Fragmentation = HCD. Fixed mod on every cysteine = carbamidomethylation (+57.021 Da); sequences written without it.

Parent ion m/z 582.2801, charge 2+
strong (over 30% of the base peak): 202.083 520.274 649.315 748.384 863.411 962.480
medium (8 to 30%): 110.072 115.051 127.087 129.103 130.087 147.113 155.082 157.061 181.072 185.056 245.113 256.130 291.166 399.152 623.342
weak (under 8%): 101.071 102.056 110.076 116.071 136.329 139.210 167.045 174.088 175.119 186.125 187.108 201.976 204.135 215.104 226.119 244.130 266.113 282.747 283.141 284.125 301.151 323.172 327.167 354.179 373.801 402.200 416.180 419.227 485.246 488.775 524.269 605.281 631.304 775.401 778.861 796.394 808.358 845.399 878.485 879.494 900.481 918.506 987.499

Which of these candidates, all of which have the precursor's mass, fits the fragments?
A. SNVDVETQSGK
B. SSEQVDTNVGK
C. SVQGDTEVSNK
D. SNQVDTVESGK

A, sequence SNVDVETQSGK. b and y ions matched to peaks: 12 for A, 2 for B, 2 for C and 5 for D.

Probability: 99%
Ions assigned:
y1 147.113
y2 204.135
y3 291.166
y4 419.227
y5 520.274
y6 649.315
y7 748.384
y8 863.411
y9 962.480
b2 202.083
b3 301.151
b4 416.180
y1-H2O 129.103
y1-NH3 130.087
y2-H2O 186.125
y2-NH3 187.108
y4-NH3 402.200
y6-H2O 631.304
y8-H2O 845.399
b2-NH3 185.056
b3-H2O 283.141
b3-NH3 284.125
b4-NH3 399.152
a2 174.088
internal VD 215.104
Q immonium 101.071
E immonium 102.056